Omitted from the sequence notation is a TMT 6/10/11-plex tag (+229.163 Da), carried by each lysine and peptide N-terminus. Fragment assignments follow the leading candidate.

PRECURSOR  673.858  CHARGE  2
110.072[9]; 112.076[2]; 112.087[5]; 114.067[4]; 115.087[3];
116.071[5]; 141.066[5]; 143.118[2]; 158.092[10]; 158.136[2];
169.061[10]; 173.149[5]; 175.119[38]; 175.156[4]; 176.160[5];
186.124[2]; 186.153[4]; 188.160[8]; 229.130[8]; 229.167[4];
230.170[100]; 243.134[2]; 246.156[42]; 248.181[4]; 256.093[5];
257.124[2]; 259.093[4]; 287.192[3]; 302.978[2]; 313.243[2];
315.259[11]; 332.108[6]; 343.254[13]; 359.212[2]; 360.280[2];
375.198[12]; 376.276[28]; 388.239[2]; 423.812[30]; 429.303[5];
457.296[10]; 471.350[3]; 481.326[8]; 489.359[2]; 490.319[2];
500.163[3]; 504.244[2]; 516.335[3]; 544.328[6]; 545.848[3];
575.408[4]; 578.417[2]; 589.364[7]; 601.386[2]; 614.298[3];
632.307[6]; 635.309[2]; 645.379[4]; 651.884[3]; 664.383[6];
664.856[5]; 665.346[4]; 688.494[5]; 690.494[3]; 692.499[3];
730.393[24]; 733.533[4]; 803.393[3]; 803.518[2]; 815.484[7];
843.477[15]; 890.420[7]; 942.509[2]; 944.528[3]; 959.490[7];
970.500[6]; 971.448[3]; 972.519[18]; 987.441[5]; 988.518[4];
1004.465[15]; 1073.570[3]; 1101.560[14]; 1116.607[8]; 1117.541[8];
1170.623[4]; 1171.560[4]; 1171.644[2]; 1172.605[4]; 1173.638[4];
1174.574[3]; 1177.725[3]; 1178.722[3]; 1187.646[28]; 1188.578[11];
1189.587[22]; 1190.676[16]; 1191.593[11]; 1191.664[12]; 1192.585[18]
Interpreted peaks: 175.119 = y(1) | 246.156 = y(2) | 375.198 = y(3) | 504.244 = y(4) | 803.393 = y(7) | 890.420 = y(8) | 1004.465 = y(9) | 343.254 = b(1) | 457.296 = b(2) | 544.328 = b(3) | 730.393 = b(5) | 843.477 = b(6) | 972.519 = b(7) | 1101.560 = b(8) | 1172.605 = b(9) | 158.092 = y(1)-NH3 | 229.130 = y(2)-NH3 | 987.441 = y(9)-NH3 | 315.259 = a(1) | 429.303 = a(2) | 516.335 = a(3) | 815.484 = a(6) | 944.528 = a(7) | 1073.570 = a(8) | 664.856 = prec-H2O²⁺ | 665.346 = prec-NH3²⁺ | 112.087 = Imm-R-NH3 | 230.170 = whole tag
Call: LNSEGLEEAR
Confidence in the match: very strong
Monoisotopic mass: 1345.7040 Da
Share of listed intensity explained: 48%
Cleavages seen: 8 of 9
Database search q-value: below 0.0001
From protein: Phosphoglycerate mutase (BPGM, A0A3Q2H955)
Protein positions: 30-39
Taxon: Equus caballus
Stretches of unproven order: E4-G5

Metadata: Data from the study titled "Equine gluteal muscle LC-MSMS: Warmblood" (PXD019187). Biological source: Equus caballus. Digestion: trypsin. The instrument in this experiment was Q Exactive HF.